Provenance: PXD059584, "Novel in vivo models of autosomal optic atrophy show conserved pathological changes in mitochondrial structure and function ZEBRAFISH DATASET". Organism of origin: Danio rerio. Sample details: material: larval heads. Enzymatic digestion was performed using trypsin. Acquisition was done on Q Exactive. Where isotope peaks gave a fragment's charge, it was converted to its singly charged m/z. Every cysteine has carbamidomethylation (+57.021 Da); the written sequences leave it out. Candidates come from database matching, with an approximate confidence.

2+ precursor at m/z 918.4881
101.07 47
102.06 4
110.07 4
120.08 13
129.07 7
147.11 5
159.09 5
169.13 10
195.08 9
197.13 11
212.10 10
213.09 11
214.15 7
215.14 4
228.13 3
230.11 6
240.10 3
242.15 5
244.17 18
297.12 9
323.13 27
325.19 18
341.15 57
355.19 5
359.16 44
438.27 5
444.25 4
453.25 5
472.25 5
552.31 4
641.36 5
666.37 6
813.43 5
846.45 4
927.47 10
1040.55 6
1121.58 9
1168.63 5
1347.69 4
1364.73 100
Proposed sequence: ETQIPVQLNFFFQPK (high)
Mods: none | Formula: C88H130N20O23 | Theoretical neutral mass: 1834.9618 Da | Share of listed intensity explained: 83% | Bonds covered: 9 of 14 | From protein: unspecific monooxygenase (cyp3c1, Q7ZTW6) | Protein positions: 475-489 | Precursor neutral mass: 1834.962 Da | Residues the ladder does not order: E1-Q3, P5-V6, F11-Q13
Annotated peaks: 101.07 -> Q immonium; 102.06 -> a1; 120.08 -> F immonium; 147.11 -> y1; 169.13 -> int. PV-CO; 197.13 -> int. PV; 212.10 -> int. TQ-H2O; 213.09 -> b2-H2O; 214.15 -> int. QI-CO; 228.13 -> int. VQ; 230.11 -> int. TQ; 242.15 -> int. QI; 244.17 -> y2; 325.19 -> int. PVQ; 341.15 -> b3-H2O; 355.19 -> y3-NH3; 359.16 -> b3; 438.27 -> int. QIPV; 444.25 -> a4; 472.25 -> b4; 552.31 -> int. PVQLN; 666.37 -> y5; 813.43 -> y6; 927.47 -> y7; 1040.55 -> y8; 1168.63 -> y9; 1347.69 -> y11-NH3; 1364.73 -> y11